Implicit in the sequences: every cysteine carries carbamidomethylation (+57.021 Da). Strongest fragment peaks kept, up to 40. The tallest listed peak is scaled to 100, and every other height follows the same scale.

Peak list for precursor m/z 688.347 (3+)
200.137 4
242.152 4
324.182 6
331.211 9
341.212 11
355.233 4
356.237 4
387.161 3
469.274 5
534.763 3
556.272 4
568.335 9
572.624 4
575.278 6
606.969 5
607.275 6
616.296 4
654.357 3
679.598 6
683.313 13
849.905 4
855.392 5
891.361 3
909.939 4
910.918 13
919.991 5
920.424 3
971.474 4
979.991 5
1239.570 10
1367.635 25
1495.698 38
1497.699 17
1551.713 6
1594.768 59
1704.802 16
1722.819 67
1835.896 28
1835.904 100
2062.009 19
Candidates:
1. NILQVQQGAGYNSPFDRR, probability 0.90
Molecular formula: C89H139N29O28
Intensity explained: 65%
Neutral mass: 2062.019 Da
Order not fixed by the main ion series: N1-I2, G8-A9, G10-R18
Marked peaks: 556.27 y9(2+), 1239.57 y11, 1367.64 y12, 1495.70 y13, 1594.77 y14, 1722.82 y15, 1835.90 y16, 341.21 b3, 469.27 b4, 568.34 b5, 1704.80 y15-H2O, 909.94 y16-NH3(2+), 200.14 a2, 355.23 int ILQ

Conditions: The protease here was trypsin.